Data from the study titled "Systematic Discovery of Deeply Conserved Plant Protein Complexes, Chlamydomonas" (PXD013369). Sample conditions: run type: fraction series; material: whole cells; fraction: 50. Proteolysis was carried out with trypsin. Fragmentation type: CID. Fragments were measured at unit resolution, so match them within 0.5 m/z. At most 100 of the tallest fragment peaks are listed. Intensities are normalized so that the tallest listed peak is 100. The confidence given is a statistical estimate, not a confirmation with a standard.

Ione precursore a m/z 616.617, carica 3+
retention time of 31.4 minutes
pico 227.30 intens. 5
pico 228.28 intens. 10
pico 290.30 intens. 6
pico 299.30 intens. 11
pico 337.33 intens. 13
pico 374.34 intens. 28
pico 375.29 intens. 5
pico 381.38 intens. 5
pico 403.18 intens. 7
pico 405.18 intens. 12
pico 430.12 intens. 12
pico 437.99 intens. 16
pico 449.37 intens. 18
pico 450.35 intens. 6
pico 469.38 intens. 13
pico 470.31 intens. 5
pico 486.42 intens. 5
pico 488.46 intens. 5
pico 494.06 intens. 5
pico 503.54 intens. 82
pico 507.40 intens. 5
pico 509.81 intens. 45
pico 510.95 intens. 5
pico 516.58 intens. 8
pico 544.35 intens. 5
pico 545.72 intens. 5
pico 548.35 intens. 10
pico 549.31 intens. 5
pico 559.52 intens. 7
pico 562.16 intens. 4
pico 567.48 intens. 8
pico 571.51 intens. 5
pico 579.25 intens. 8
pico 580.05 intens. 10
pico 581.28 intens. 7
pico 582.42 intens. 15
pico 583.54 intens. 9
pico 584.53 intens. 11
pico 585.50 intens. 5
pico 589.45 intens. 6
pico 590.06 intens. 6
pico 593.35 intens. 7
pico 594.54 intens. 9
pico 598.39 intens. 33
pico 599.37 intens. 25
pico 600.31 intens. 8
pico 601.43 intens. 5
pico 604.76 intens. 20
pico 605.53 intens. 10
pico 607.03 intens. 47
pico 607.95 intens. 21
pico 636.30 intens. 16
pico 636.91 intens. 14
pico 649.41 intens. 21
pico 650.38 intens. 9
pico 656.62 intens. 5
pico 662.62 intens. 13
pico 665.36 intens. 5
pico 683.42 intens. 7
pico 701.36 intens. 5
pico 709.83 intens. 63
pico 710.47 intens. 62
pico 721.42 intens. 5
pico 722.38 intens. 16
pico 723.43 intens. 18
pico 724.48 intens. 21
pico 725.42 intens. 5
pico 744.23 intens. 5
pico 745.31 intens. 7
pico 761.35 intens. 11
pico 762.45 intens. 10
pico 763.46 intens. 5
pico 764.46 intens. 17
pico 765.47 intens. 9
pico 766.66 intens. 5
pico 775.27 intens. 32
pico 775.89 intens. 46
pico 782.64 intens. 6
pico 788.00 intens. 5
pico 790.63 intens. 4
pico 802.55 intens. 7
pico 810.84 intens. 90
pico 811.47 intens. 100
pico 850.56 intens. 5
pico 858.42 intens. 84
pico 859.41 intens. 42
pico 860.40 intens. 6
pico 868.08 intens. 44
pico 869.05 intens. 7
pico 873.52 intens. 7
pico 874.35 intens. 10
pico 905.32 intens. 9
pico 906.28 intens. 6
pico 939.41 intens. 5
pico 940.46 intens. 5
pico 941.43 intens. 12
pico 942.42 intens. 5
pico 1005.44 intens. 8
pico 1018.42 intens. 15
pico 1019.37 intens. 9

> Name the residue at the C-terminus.
R = arginine.

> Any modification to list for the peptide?
No.

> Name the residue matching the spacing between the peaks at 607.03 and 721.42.
Delta = 114.39; match: asparagine (N) (residue mass 114.04).

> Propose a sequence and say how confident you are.
INAMFNGEHINSTEDR (confidence 99%)

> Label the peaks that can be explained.
228.28 = b2 | 299.30 = b3 | 430.12 = b4 | 486.42 = y8^2+ | 607.03 = y5 | 607.95 = y5 M+1 | 636.30 = y11^2+ | 709.83 = y12^2+ | 721.42 = y6 | 775.27 = y13^2+ | 810.84 = y14^2+ | 868.08 = y15^2+

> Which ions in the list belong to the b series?
b2, b3 and b4.